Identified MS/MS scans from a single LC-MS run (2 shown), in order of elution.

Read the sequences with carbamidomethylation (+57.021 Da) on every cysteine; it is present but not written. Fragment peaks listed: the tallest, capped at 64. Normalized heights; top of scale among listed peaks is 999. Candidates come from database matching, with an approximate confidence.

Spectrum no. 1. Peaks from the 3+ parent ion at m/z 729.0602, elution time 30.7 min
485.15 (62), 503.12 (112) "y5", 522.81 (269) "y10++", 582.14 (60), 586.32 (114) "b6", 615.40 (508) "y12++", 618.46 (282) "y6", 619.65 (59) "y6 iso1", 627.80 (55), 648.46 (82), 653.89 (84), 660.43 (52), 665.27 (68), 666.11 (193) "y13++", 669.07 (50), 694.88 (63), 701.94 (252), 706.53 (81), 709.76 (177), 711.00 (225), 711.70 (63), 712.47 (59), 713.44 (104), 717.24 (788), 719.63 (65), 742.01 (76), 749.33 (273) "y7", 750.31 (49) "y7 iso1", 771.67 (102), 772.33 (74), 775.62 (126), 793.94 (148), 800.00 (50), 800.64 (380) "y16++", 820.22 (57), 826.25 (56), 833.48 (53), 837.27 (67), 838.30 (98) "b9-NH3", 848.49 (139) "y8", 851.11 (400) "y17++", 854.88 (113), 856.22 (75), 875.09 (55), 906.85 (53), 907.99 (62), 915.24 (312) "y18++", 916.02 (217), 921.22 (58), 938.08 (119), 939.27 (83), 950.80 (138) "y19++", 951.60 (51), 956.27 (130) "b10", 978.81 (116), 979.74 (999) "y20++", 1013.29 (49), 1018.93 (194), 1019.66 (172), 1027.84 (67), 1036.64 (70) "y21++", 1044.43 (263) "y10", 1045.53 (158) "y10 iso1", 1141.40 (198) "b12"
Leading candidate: LNGAETGVLTGKPVVMN(deam)GSLAR, probability 95%
Mods: deamidation on N17; Molecular formula: C93H161N27O31S; Calculated mass: 2184.1573 Da; Matched intensity: 52%; Backbone bonds with an ion: 13 of 21; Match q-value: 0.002; Measured neutral mass: 2184.159 Da

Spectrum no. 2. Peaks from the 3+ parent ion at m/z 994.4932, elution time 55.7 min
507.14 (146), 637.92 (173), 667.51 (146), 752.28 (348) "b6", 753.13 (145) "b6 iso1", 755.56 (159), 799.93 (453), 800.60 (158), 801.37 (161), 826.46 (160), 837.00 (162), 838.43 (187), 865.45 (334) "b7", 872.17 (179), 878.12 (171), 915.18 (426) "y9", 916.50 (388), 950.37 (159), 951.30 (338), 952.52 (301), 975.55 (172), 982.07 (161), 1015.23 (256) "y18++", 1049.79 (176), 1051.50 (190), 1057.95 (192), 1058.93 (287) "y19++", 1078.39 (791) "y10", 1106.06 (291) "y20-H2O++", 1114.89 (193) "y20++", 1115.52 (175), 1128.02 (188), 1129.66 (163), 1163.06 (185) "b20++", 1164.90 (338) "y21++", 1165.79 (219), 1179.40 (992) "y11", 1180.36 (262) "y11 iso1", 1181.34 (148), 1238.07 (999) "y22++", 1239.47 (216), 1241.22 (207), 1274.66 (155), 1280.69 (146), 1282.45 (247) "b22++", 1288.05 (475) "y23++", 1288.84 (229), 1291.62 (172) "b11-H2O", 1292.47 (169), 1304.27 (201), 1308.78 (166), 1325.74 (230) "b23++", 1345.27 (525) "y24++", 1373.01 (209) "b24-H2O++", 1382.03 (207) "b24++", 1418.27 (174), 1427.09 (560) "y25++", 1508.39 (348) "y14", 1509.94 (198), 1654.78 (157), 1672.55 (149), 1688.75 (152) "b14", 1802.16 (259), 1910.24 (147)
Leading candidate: KYDVFVLSDEIYSELTYDGSHTSIAK via the M+1 peak, probability 99%
Mods: none; Molecular formula: C135H202N30O46; Calculated mass: 2979.4389 Da; Matched intensity: 54%; Backbone bonds with an ion: 17 of 25; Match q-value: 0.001; Measured neutral mass: 2980.458 Da (M+1 peak)

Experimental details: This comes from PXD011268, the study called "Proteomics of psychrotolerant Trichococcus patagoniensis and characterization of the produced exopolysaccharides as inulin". The biological material was derived from Trichococcus patagoniensis. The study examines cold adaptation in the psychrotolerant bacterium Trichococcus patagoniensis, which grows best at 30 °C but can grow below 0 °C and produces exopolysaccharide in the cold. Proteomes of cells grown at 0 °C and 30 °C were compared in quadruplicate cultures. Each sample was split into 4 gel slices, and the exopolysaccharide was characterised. Cells lysed by French press; 40 µg protein run briefly on SDS gel, Coomassie stained, reduced and carbamidomethylated, cut into 4 slices, in-gel trypsin digestion; nanoLC–LTQ-Orbitrap XL MS/MS. Recorded for this sample: strain: DSM 18806T; material: cells; treatment: growth at 30 °C; extract: French press lysate, in-gel tryptic digest; fraction: gel slice b. Proteolysis was carried out with trypsin. MS2 fragmentation method: CID. The fragment scans are low resolution (about ±0.5 m/z).